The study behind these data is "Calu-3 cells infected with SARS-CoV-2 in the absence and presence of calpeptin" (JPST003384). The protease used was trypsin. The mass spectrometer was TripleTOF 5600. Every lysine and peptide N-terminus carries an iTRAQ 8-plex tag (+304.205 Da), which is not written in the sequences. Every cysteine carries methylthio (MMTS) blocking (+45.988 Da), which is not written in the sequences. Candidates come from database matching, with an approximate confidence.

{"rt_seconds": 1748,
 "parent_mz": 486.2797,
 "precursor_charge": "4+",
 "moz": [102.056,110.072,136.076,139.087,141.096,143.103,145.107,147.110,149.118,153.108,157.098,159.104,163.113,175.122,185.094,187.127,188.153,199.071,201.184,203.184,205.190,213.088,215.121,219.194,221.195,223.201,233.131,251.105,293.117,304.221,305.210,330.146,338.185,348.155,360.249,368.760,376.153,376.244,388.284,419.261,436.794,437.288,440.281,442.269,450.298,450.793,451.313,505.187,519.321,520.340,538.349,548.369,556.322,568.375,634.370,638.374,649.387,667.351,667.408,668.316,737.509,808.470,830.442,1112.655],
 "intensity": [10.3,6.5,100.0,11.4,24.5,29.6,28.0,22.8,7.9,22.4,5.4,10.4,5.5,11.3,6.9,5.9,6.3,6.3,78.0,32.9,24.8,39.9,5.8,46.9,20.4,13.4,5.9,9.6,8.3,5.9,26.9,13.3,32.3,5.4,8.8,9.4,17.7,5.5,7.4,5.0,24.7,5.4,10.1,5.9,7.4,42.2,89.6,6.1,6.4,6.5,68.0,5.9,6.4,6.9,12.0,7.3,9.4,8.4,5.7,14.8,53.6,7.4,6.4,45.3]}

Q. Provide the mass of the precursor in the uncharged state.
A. By the relation M = (m/z − 1.00728) × 4, M is 1941.090 Da.

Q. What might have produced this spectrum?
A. KYPDYESK
Confidence in the match: near certain, 99%

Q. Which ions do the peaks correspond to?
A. 136.076 is Y immonium, 451.313 is y1+, 538.349 is y2+, 737.509 is b1+, 1112.655 is b4+, 450.793 is b2++, 305.210 is whole tag, 102.056 is E immonium, 649.387 is y3-H2O+, 638.374 is b5++, 520.340 is y2-H2O+, 830.442 is y4+

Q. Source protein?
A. Hypoxia up-regulated protein 1 (HYOU1, Q9Y4L1), residues 530 to 537.

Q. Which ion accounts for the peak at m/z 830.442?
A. Peak at m/z 830.442, assigned y4+: the last 4 residues (YESK), charge 1+.

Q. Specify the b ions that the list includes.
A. b1, b2, b4 and b5.